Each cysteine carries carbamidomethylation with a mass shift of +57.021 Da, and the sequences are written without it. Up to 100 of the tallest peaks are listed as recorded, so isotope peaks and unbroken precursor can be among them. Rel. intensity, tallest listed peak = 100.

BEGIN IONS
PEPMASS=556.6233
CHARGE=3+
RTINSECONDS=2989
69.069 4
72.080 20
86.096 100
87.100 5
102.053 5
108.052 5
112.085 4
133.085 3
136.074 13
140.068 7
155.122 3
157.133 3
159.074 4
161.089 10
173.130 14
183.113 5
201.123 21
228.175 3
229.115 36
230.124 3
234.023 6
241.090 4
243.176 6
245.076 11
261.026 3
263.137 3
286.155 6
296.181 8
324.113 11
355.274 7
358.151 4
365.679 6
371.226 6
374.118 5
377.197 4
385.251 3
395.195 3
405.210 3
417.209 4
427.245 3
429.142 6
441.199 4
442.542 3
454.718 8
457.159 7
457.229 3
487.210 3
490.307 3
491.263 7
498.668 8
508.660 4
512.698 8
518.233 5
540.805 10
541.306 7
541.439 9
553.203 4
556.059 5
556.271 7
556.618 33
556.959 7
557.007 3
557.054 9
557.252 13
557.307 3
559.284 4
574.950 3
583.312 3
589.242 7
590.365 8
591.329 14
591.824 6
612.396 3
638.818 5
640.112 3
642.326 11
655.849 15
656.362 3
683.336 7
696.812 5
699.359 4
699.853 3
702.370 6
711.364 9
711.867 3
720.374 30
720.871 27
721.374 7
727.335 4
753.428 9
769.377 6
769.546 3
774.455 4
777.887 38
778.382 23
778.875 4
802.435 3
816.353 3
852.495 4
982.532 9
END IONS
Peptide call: IDEETVEVYTSVKR (99%)
Theoretical neutral mass: 1666.8414 Da
Bond coverage: 9 of 13
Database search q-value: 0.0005
Protein's organism: Haloferax mediterranei
Measured neutral mass: 1666.848 Da
Stretches of unproven order: T10-R14
Peak labels:
72.080	V immonium
86.096	L/I immonium
87.100	L/I immonium 13C
102.053	E immonium
112.085	R-17 immonium
136.074	Y immonium
201.123	a2
229.115	b2
245.076	DE internal
263.137	VY internal
374.118	DEE internal
385.251	y3-17
487.210	b4
491.263	y8(2+)
540.805	y9(2+)
541.306	y9(2+) 13C
556.618	prec(3+)
590.365	y5
591.329	y10(2+)
655.849	y11(2+)
711.364	y12-18(2+)
711.867	y12-18(2+) 13C
720.374	y12(2+)
720.871	y12(2+) 13C
721.374	y12(2+) 13C2
753.428	y6
769.377	y13-17(2+)
777.887	y13(2+)
778.382	y13(2+) 13C
816.353	b7
852.495	y7

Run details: The sample under study is from Haloferax mediterranei ATCC 33500. The sample: strain: R-4 (ATCC 33500); material: membrane fraction (detergent micelles); genotype: wild type; treatment: anaerobic with 50 mM nitrate (denitrifying); time: 6 days anaerobic incubation; medium: 20% salt water with 0.5% yeast extract; extract: Triton X-100 solubilised membrane proteins; method: reversed-phase peptide LC, positive ESI QTOF, Auto MS/MS. Enzyme: trypsin. Fragmentation used: CID.